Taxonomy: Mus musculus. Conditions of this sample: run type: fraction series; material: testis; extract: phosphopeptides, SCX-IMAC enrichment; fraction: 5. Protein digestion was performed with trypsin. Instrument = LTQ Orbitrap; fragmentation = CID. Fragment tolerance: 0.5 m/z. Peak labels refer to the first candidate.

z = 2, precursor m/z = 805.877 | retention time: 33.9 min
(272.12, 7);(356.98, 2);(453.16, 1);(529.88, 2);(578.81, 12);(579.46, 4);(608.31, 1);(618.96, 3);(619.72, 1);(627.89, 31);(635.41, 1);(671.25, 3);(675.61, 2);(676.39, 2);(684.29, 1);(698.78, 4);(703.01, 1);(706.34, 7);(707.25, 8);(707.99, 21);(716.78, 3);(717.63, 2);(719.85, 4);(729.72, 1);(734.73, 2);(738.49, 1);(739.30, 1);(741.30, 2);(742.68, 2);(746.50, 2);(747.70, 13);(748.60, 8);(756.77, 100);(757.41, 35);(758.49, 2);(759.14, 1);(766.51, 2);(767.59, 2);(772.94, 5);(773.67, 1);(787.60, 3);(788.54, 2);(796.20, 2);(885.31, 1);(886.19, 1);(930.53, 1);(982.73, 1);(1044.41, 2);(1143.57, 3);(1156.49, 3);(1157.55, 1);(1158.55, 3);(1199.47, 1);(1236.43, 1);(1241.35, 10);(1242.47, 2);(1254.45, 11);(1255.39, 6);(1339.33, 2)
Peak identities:
ion	m/z
y2	272.12
y10-H3PO4++	578.81
y5-H3PO4	608.31
y10-H2O++	618.96
y10++	627.89
y5	706.34
y12++	719.85
parent-H3PO4++	756.77
y8	1044.41
y10-H3PO4	1156.49
b11	1158.55
b12-H3PO4	1241.35
b12-H3PO4 isotope	1242.47
y10	1254.45
y10 isotope	1255.39
First choice: TAAIPINGS[Phospho]PRT[Phospho]PR
Certainty: 0.99
Modified residues: phosphorylation on S9 and phosphorylation on T12
Chemical formula: C62H109N21O25P2
Monoisotopic mass: 1609.7379 Da
Explained intensity: 56%
Bond coverage: 6 of 13
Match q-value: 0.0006
From protein: Retinoblastoma-associated protein (Rb1, P13405)